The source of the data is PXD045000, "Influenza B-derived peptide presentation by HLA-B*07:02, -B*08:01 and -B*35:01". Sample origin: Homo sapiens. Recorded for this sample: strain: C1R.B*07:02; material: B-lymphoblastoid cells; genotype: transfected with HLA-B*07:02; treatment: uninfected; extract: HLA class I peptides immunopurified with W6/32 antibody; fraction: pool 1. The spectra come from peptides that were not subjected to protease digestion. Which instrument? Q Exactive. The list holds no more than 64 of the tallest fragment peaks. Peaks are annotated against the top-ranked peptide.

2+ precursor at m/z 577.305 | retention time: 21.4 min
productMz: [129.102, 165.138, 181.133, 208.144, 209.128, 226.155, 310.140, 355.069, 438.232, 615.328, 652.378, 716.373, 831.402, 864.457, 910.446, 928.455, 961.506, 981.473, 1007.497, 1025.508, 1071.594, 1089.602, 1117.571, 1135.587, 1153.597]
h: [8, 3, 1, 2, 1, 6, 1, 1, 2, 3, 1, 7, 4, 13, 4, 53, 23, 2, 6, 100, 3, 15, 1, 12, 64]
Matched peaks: {"208.144": "b2-H2O", "209.128": "b2-NH3", "226.155": "b2", "310.140": "int(PPD)", "438.232": "b4", "615.328": "y5", "652.378": "y6-CH4SO", "716.373": "y6", "831.402": "y7", "864.457": "y8-CH4SO", "910.446": "y8-H2O", "928.455": "y8", "961.506": "y9-CH4SO", "1007.497": "y9-H2O", "1025.508": "y9", "1153.597": "precursor"}
Putative peptide: KPPDTPRPVM(+15.99) - secure, 99%
Modifications: oxidation on M10
Calculated monoisotopic mass: 1152.5961 Da
Source protein: Histone-lysine N-methyltransferase 2C (KMT2C, Q8NEZ4)
Residues: 1965-1974
Species: Homo sapiens
Precursor neutral mass: 1152.595 Da
Stretches of unproven order: P6-M10